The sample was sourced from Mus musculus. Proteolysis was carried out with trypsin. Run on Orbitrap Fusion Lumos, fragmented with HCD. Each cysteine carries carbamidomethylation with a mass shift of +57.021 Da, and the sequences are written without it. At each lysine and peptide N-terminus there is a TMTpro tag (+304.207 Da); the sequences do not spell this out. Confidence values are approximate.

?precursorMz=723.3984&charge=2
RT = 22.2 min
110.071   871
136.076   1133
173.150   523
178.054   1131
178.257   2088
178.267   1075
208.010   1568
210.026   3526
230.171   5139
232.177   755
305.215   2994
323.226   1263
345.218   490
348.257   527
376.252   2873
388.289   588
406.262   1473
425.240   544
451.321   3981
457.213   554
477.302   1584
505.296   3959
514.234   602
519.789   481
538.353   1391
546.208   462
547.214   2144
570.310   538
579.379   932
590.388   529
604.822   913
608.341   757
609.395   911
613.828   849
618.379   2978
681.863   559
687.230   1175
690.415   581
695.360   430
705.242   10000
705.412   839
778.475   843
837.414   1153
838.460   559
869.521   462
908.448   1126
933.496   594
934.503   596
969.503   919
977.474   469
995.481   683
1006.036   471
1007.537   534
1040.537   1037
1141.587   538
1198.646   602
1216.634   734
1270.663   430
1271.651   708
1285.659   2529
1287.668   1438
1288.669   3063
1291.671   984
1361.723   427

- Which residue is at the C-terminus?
  K (lysine).

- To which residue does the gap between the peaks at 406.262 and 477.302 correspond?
  Gap 71.040: alanine (A), residue mass 71.037.

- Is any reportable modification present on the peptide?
  Modifications to report: none.

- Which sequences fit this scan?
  {"TAMDNASK": "99%"}

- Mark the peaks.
  451.321 y1 +K, 538.353 y2 +S, 609.395 y3 +A, 838.460 y5 +DN, 969.503 y6 +M, 1040.537 y7 +A, 406.262 b1 +T, 477.302 b2 +A, 608.341 b3 +M, 837.414 b5 +DN, 908.448 b6 +A, 995.481 b7 +S, 977.474 b7-H2O, 305.215 intact tag

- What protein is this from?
  ATP synthase F(1) complex subunit gamma, mitochondrial (Atp5f1c, Q91VR2), residues 255 to 262.

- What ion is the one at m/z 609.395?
  m/z 609.395 is identified as y3, representing the last 3 residues (ASK), charge 1+.

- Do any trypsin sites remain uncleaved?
  No, none.